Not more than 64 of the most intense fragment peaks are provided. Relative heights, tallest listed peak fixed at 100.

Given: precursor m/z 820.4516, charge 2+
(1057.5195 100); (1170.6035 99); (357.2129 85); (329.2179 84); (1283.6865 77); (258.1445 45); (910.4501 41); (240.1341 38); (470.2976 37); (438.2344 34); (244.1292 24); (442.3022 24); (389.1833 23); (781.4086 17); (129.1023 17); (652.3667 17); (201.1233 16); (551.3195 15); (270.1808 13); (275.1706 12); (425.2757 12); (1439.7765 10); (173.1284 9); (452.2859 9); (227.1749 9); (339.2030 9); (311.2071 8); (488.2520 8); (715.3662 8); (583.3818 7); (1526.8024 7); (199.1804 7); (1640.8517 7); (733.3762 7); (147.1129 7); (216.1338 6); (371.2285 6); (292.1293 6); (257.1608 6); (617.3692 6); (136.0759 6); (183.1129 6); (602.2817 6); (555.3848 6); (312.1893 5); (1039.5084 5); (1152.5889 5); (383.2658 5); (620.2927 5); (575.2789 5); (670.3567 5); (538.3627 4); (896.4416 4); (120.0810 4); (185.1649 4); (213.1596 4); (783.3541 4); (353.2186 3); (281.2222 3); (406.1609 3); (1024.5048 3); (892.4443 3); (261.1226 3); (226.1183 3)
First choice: LSGVILFEETLYQK
Assignment confidence: 99%
Theoretical neutral mass: 1638.8869 Da
Precursor mass error: +1.1 ppm
Matched intensity: 87%
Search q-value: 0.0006
Measured neutral mass: 1638.889 Da
Peptide ends: one end was not made by the enzyme
Order not fixed by the main ion series: none
What each peak is: y(1) 147.1129, y(2) 275.1706, y(3) 438.2344, y(4) 551.3195, y(5) 652.3667, y(6) 781.4086, y(7) 910.4501, y(8) 1057.5195, y(9) 1170.6035, y(10) 1283.6865, y(12) 1439.7765, y(13) 1526.8024, b(2) 201.1233, b(3) 258.1445, b(4) 357.2129, b(5) 470.2976, b(6) 583.3818, y(1)-18 129.1023, y(2)-18 257.1608, y(7)-18 892.4443, y(8)-18 1039.5084, y(9)-18 1152.5889, b(2)-18 183.1129, b(3)-18 240.1341, b(4)-18 339.2030, b(5)-18 452.2859, a(2) 173.1284, a(4) 329.2179, a(5) 442.3022, a(6) 555.3848, int(VI-28) 185.1649, int(IL-28) 199.1804, int(VI) 213.1596, int(SGV-18) 226.1183, int(IL) 227.1749, int(SGV) 244.1292, int(GVI) 270.1808, int(YQ) 292.1293, int(GVIL) 383.2658, int(FEE) 406.1609, imm F 120.0810, imm Y 136.0759

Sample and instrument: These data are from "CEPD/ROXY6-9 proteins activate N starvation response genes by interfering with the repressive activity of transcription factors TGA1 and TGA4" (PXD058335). Taxonomy: Arabidopsis thaliana. Experimental condition: strain: Col-0; material: root; treatment: biotin 150 µM, 1 h; extract: streptavidin pull-down of biotinylated proteins. Protein digestion was performed with trypsin. Mass spectrometer: Q Exactive HF. The software merged each recognised isotope cluster into one peak at charge 1.